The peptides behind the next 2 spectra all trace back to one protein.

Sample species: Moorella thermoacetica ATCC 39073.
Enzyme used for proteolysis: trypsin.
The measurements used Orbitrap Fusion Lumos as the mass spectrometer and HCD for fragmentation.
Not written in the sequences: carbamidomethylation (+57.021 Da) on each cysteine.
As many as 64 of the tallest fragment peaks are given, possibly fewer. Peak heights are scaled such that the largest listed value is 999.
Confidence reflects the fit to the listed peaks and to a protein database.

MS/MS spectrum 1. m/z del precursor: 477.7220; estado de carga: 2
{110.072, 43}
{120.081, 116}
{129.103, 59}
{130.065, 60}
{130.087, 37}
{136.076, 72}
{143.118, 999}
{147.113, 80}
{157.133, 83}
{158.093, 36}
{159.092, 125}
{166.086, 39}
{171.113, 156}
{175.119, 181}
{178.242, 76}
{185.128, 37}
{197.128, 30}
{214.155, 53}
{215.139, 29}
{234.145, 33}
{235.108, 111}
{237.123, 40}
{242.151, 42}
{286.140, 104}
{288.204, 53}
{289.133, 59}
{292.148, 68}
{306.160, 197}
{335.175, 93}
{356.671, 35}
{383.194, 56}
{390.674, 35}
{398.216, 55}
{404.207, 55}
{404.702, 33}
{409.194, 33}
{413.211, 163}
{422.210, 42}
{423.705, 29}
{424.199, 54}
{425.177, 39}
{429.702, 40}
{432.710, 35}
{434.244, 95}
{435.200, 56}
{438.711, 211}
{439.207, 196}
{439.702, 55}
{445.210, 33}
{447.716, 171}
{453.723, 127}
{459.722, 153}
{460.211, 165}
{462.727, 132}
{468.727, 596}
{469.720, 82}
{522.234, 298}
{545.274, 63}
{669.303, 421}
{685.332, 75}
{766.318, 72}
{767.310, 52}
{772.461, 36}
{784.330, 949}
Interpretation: GIDFSEMR (prob. 0.99)
Fragment annotation: 143.118 (a_2); 784.330 (y_6); 669.303 (y_5); 522.234 (y_4); 306.160 (y_2); 175.119 (y_1); 171.113 (b_2); 120.081 (imm F); 235.108 (FS internal); 286.140 (b_3); 766.318 (y_6-H2O); 289.133 (y_2-NH3); 435.200 (y_3); 767.310 (y_6-NH3); 158.093 (y_1-NH3)

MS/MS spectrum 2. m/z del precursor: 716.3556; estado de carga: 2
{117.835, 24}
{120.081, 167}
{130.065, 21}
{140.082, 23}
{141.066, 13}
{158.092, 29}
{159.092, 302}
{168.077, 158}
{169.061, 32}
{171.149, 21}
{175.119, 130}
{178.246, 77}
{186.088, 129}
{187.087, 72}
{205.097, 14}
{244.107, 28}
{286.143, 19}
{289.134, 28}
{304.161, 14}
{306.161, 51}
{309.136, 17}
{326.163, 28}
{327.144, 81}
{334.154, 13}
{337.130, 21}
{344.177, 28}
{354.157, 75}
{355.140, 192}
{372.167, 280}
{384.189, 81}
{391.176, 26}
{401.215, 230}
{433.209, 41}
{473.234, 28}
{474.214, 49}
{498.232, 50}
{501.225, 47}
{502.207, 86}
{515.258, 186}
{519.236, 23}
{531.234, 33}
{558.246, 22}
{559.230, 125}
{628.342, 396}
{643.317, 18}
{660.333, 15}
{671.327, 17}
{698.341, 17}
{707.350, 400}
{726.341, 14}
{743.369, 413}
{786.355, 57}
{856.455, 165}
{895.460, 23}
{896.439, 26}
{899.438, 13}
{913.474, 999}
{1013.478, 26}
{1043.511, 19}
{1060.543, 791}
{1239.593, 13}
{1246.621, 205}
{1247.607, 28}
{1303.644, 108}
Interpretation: QGWFGLDINPER (prob. 0.99)
Fragment annotation: 913.474 (y_8); 1060.543 (y_9); 743.369 (y_6); 707.350 (precursor-H2O 2+); 628.342 (y_5); 159.092 (imm W); 372.167 (b_3); 401.215 (y_3); 1246.621 (y_10); 355.140 (b_3-NH3); 515.258 (y_4); 120.081 (imm F); 856.455 (y_7); 168.077 (b_2-H2O); 175.119 (y_1); 186.088 (b_2); 559.230 (b_5-NH3); 1303.644 (y_11); 502.207 (b_4-NH3); 384.189 (y_3-NH3); 354.157 (b_3-H2O); 786.355 (b_7-H2O); 306.161 (WF-CO internal); 498.232 (y_4-NH3); 501.225 (b_4-H2O); 433.209 (FGLD internal); 169.061 (b_2-NH3); 158.092 (a_2); 244.107 (GW internal); 1013.478 (b_9-H2O); 391.176 (GWF internal); 895.460 (y_8-H2O); 519.236 (b_4); 558.246 (b_5-H2O); 1043.511 (y_9-NH3); 286.143 (GLD internal); 643.317 (y_11-H2O 2+); 671.327 (b_6-H2O); 726.341 (y_6-NH3); 205.097 (FG internal); 304.161 (y_2); 899.438 (b_8-H2O); 334.154 (WF internal)

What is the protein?
Xylose isomerase (Moth_2026, Q2RGW7).

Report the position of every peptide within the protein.
GIDFSEMR (160-167), QGWFGLDINPER (303-314).

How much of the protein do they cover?
20 of the 380 residues, or 5%.